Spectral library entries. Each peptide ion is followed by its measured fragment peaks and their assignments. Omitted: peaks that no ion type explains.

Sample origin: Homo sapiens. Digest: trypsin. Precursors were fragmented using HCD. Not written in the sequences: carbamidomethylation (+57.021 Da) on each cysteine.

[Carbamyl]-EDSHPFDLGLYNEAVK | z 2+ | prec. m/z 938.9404
246.181 10 y_2
484.177 27 a_4
494.163 21 b_4-H2O
512.173 29 b_4
560.304 5 y_5
683.356 6 y_12²⁺
723.363 5 y_6
780.830 16 b_13²⁺
795.398 5 y_14²⁺
871.315 6 b_7
893.469 14 y_8
929.945 5 precursor-H2O²⁺
930.428 25 precursor-NH3²⁺
984.407 4 b_8
1006.555 12 y_9
1041.412 5 b_9
1121.572 11 y_10
1154.522 16 b_10
1268.649 5 y_11
1317.575 5 b_11
1365.703 100 y_12
Estimated confidence: confident